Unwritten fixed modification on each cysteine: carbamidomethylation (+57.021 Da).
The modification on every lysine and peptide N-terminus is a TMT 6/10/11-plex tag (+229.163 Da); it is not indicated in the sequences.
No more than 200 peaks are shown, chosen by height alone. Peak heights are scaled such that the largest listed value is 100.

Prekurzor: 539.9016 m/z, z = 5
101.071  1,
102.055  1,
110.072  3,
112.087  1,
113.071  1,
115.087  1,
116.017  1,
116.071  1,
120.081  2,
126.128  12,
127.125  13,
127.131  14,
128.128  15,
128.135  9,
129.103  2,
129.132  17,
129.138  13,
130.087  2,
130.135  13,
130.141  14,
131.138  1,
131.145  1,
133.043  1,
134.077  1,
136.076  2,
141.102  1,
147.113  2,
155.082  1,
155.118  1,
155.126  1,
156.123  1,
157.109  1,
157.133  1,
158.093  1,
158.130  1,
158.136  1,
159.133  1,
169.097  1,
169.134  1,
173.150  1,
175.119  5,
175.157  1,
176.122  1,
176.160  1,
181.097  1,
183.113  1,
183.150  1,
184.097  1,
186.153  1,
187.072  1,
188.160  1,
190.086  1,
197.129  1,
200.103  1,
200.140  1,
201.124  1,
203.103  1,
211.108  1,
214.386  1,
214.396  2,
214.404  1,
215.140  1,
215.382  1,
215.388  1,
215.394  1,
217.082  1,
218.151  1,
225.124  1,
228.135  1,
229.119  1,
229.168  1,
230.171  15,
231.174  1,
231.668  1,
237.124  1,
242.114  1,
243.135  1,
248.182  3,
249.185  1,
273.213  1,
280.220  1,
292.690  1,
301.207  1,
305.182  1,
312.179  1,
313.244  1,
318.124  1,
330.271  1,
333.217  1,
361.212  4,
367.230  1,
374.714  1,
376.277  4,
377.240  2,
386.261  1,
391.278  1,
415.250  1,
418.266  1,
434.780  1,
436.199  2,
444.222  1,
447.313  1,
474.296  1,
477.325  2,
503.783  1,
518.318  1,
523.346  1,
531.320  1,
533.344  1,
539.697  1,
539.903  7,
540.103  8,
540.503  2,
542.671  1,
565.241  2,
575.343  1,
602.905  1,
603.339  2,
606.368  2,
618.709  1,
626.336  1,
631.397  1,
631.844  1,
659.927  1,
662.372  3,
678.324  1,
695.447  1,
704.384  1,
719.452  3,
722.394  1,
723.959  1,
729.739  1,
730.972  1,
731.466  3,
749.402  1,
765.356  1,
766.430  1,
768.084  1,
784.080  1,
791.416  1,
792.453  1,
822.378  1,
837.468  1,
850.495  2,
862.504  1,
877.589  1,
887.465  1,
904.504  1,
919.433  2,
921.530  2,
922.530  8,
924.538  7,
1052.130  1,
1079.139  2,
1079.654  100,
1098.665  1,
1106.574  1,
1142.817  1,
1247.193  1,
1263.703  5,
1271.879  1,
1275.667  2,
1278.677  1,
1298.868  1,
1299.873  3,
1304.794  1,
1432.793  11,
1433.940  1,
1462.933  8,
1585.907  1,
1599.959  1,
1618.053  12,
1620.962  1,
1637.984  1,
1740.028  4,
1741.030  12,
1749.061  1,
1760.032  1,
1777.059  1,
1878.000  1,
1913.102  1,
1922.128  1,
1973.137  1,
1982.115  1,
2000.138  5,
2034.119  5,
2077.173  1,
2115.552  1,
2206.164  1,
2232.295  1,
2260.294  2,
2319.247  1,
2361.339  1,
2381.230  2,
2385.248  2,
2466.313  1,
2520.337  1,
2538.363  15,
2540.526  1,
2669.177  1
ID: FIGDEKDKRPGSLETCR, 90%
Mods: only the fixed ones
Precursor mass error: -0.6 ppm
Intensity explained: 42%
Backbone bonds with an ion: 14 of 16
Protein's organism: Homo sapiens
Residues whose order the peaks leave open: G3-D4, K6-D7
What each peak is: 175.119 [y1], 436.199 [y3], 565.241 [y4], 678.324 [y5], 765.356 [y6], 822.378 [y7], 919.433 [y8], 1432.793 [y10], 2034.119 [y13], 2206.164 [y15], 2319.247 [y16], 377.240 [b1], 662.372 [b4], 791.416 [b5], 1263.703 [b7], 1620.962 [b8], 1777.059 [b9], 2260.294 [b14], 2361.339 [b15], 157.109 [y1-H2O], 158.093 [y1-NH3], 318.124 [y2-NH3], 1760.032 [b9-NH3], 1749.061 [a9], 2232.295 [a14], 539.903 [precursor^5], 102.055 [immonium E], 112.087 [immonium R-NH3], 120.081 [immonium F], 133.043 [immonium C(cam)], 230.171 [cleaved tag], 126.128 [reporter ion], 127.125 [reporter ion], 127.131 [reporter ion], 128.128 [reporter ion], 128.135 [reporter ion], 129.132 [reporter ion], 129.138 [reporter ion], 130.135 [reporter ion], 130.141 [reporter ion], 131.138 [reporter ion], 131.145 [reporter ion], 176.122 [y1 13C], 231.174 [cleaved tag 13C], 540.103 [precursor^5 13C]

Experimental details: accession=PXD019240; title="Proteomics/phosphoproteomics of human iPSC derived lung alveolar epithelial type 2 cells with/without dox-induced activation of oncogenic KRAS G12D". Taxonomy: Homo sapiens. Sample conditions: strain: iPSC line with NKX2-1 GFP and SFTPC tdTomato reporters; material: iPSC-derived alveolar epithelial type 2 cells; genotype: doxycycline-inducible KRAS G12D in AAVS1; extract: whole proteome; tmt mix: doxycycline vs vehicle. Digested with trypsin. Instrument = Q Exactive HF-X. The peak lists were processed by MaxQuant, which moves fragments of known charge to their 1+ m/z.